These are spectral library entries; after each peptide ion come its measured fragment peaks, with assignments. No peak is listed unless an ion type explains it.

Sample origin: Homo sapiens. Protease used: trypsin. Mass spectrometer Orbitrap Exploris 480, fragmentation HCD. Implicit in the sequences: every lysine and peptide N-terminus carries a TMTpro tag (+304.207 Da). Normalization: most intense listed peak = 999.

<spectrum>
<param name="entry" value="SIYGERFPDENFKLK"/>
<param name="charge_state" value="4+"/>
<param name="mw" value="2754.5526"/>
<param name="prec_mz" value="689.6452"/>
<mz>112.087 120.081 136.076 305.215 392.247 451.320 505.331 505.783 564.404 668.395 685.357 725.416 854.455 993.533 1369.709</mz>
<y>112 672 607 738 344 999 314 207 327 238 243 156 174 150 172</y>
<annotation>"imm R-17" "imm F" "imm Y" "tag ion" "b1" "y1" "b2" "b6^2" "y2" "b3" "b9^2" "b4" "b5" "b6-17" "b9"</annotation>
</spectrum>
Estimated confidence: confident

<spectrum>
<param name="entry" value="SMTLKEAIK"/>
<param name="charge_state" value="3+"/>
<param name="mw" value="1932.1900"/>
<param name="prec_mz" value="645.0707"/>
<mz>305.215 364.252 392.247 451.320 523.287 564.404 624.335 635.441 649.885 685.409 737.418 746.475 764.484</mz>
<y>614 79 239 999 136 195 283 216 92 103 208 90 188</y>
<annotation>"tag ion" "a1" "b1" "y1" "b2" "y2" "b3" "y3" "b6^2" "b7^2" "b4" "y4-18" "y4"</annotation>
</spectrum>
Estimated confidence: confident